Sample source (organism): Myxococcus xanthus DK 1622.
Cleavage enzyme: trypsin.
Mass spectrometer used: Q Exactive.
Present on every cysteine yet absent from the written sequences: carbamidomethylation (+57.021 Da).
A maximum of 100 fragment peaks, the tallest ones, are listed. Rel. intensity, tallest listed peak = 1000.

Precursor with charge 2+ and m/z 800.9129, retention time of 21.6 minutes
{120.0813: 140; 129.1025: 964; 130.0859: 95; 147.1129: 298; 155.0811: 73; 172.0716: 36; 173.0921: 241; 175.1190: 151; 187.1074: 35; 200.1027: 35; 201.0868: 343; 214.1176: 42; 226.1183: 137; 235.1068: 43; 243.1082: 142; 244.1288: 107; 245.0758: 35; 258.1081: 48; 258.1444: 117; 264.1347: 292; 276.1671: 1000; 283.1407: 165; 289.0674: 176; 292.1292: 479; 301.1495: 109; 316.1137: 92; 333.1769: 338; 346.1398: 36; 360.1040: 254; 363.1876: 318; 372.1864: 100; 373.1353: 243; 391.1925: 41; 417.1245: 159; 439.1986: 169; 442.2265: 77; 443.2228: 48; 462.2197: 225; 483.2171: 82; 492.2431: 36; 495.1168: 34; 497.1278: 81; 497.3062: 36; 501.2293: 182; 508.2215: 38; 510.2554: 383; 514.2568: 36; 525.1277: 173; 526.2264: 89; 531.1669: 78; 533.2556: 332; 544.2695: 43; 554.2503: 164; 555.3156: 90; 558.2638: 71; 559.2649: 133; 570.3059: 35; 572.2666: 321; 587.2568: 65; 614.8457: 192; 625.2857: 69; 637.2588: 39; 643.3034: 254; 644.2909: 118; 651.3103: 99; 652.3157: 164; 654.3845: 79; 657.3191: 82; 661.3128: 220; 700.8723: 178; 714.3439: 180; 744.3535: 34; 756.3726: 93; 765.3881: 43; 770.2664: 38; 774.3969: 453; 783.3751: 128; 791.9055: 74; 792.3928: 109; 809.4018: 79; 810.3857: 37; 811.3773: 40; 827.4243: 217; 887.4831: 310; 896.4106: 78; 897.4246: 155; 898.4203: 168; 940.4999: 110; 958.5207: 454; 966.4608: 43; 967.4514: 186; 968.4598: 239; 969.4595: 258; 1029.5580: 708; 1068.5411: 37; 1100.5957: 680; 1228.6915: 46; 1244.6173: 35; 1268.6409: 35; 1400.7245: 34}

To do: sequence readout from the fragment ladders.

The precursor m/z of 800.9129 at charge 2+ translates to a neutral mass of 1599.811 Da.

In the y series, reading runs from the C-terminus and begins at water plus a proton (19.018):
y1 147.1129: +128.0951 = K
y ion 333.1769: +186.0640 = possibly W, or A + D, or E + G
y ion 462.2197: +129.0428 = E
y ion 533.2556: +71.0359 = A
y ion 661.3128: +128.0572 = Q
y ion 774.3969: +113.0841 = L/I
y ion 887.4831: +113.0862 = L/I
y ion 958.5207: +71.0376 = A
y ion 1029.5580: +71.0373 = A
y ion 1100.5957: +71.0377 = A
y ion 1228.6915: +128.0958 = K
y ion 1400.7245: +172.0330 = possibly D + G
Delta mass, final y ion to intact peptide (MH+): 200.09 = possibly A + E

b series, read from the N-terminus, beginning at a proton (1.007):
b2 201.0868: +200.0795 = possibly A + E
b3 258.1081: +57.0213 = G
b4 373.1353: +115.0272 = D
b5 501.2293: +128.0940 = K
b6 572.2666: +71.0373 = A
b7 643.3034: +71.0368 = A
b8 714.3439: +71.0405 = A
b9 827.4243: +113.0804 = L/I
b10 940.4999: +113.0756 = L/I
b ion 1268.6409: +328.1410 = a stretch of undetermined residues
Mass difference, last b ion to MH+ minus H2O: 314.17 = possibly K + W

So far the sequence reads [gap 200.0795]GDKAAALLQAE[gap 186.0640]K, with masses in place of the unread parts. L is written for L/I.

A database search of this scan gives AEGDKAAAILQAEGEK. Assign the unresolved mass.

AE accounts for the 200.0795 gap (calc. 200.080).
GE accounts for the 186.0640 gap (calc. 186.064).
Whole peptide: calculated 1599.810 Da, measured 1599.811.

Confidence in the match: almost certain
Fragment annotation: 147.1129 = y1, 333.1769 = y3, 462.2197 = y4, 533.2556 = y5, 661.3128 = y6, 774.3969 = y7, 887.4831 = y8, 958.5207 = y9, 1029.5580 = y10, 1100.5957 = y11, 1228.6915 = y12, 614.8457 = y12^2, 1400.7245 = y14, 700.8723 = y14^2, 765.3881 = y15^2, 201.0868 = b2, 258.1081 = b3, 373.1353 = b4, 501.2293 = b5, 572.2666 = b6, 643.3034 = b7, 714.3439 = b8, 827.4243 = b9, 940.4999 = b10, 570.3059 = b12^2, 1268.6409 = b13, 129.1025 = y1-H2O, 130.0859 = y1-NH3, 258.1444 = y2-H2O, 644.2909 = y6-NH3, 483.2171 = b5-H2O, 554.2503 = b6-H2O, 625.2857 = b7-H2O, 173.0921 = a2, 544.2695 = a6, 791.9055 = precursor-H2O^2, 792.3928 = precursor-NH3^2, 200.1027 = QA internal, 214.1176 = AAA internal, 244.1288 = DK internal, 301.1495 = GDK internal, 316.1137 = EGE internal, 372.1864 = GDKA internal, 442.2265 = LQAE internal